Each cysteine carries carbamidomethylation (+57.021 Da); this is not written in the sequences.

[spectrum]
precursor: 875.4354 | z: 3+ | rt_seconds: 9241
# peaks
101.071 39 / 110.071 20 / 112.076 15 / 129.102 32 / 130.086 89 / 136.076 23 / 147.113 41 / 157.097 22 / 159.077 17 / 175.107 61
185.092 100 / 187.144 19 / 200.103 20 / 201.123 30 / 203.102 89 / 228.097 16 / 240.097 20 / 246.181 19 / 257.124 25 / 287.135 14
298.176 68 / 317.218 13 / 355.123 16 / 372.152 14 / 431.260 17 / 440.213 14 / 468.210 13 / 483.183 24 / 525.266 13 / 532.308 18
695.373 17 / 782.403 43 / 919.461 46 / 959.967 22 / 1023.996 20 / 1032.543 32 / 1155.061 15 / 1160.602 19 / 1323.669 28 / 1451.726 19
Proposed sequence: TTLSSAQQQDIQYQLHSYTNAVK
Confidence: very high
Alternative assignments: none
Chemical formula: C113H178N32O40; Calculated mass: 2623.2878 Da; Precursor error: -1.3 ppm; Cleavages seen: 14 of 22; Species: Bordetella bronchiseptica; Precursor neutral mass: 2623.284 Da
Fragment annotation:
- 147.113: y1
- 246.181: y2
- 317.218: y3
- 431.260: y4
- 532.308: y5
- 695.373: y6
- 782.403: y7
- 919.461: y8
- 1032.543: y9
- 1160.602: y10
- 1323.669: y11
- 1451.726: y12
- 1155.061: y20 2+
- 203.102: b2
- 129.102: y1-H2O
- 130.086: y1-NH3
- 959.967: y16-NH3 2+
- 1023.996: y17-NH3 2+
- 185.092: b2-H2O
- 298.176: b3-H2O
- 175.107: a2
- 159.077: internal-SA
- 200.103: internal-AQ
- 201.123: internal-LS
- 257.124: internal-QQ
- 287.135: internal-SAQ
- 372.152: internal-QQD
- 101.071: imm. Q
- 110.071: imm. H
- 136.076: imm. Y

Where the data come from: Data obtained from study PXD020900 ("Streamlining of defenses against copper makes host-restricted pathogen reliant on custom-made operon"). Species sampled: Bordetella bronchiseptica. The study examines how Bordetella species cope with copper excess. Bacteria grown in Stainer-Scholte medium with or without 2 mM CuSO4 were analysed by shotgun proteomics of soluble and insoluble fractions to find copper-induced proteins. Enzyme used for proteolysis: trypsin. The instrument used was Q Exactive.